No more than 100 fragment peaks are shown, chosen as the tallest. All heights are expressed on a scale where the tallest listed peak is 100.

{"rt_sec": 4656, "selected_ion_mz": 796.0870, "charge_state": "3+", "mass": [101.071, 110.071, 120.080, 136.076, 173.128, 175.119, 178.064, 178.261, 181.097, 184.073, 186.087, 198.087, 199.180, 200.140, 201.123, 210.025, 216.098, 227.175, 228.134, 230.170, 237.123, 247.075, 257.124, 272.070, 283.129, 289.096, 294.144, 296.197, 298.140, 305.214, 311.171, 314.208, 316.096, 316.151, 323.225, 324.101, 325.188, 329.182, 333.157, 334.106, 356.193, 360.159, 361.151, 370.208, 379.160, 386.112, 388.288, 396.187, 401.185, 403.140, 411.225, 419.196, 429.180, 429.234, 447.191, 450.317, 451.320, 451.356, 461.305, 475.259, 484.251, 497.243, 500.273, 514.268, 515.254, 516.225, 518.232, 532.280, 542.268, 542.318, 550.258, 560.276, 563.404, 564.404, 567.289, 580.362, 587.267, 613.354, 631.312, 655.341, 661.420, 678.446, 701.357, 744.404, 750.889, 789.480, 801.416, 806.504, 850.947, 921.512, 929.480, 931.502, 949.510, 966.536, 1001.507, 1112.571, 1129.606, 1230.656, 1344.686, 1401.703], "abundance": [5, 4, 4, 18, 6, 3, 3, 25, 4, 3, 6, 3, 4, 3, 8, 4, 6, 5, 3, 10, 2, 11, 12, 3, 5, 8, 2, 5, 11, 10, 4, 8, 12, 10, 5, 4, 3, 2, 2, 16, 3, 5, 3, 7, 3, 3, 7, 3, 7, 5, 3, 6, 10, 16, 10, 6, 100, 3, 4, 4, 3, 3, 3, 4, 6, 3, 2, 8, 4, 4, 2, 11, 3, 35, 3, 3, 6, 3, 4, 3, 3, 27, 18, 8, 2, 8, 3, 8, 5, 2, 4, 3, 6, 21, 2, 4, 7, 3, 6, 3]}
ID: MDSLLIAGQINTYC[Carbamidomethyl]QNIK[TMTpro]
Confidence: confident, 99%
Mods: carbamidomethylation on C14 and a TMTpro tag on K18; Error: +1.5 ppm; Bond coverage: 15 of 17; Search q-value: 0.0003; From protein: Eukaryotic translation initiation factor 3 subunit H (Eif3h, Q91WK2)
Assignments:
451.320,y1
564.404,y2
678.446,y3
966.536,y5
136.076,imm. Y
429.234,int. DSLL
334.106,b3
316.096,b3-H2O
257.124,int. AGQ
560.276,b5
247.075,b2
298.140,int. DSL-H2O
429.180,b4-H2O
305.214,tag ion
447.191,b4
316.151,int. DSL
806.504,y4
201.123,int. SL
289.096,int. C[Carbamidomethyl]Q
314.208,int. SLL
789.480,y4-NH3
532.280,a5
744.404,b7
370.208,int. IAGQ
1129.606,y6
186.087,int. GQ
216.098,int. NT
949.510,y5-NH3
419.196,a4
1344.686,y8
173.128,int. SL-CO
101.071,imm. Q
227.175,int. LL
296.197,int. SLL-H2O
403.140,int. C[Carbamidomethyl]QN
324.101,int. YC[Carbamidomethyl]
1112.571,y6-NH3
311.171,int. INT-H2O
199.180,int. LL-CO
475.259,y5-NH3++
542.268,b5-H2O
929.480,b9
361.151,int. NTY-H2O
661.420,y3-NH3
801.416,b8
516.225,int. C[Carbamidomethyl]QNI
655.341,b6-H2O
379.160,int. NTY
198.087,int. NT-H2O
356.193,int. QIN
1230.656,y7
228.134,int. IN
200.140,int. IN-CO
329.182,int. INT

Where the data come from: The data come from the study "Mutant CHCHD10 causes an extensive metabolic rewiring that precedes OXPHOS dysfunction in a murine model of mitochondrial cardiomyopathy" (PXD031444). Organism(s): Mus musculus. Conditions of this sample: material: heart. Proteolysis was carried out with trypsin. Instrument: Orbitrap Fusion Lumos (fragmentation by HCD).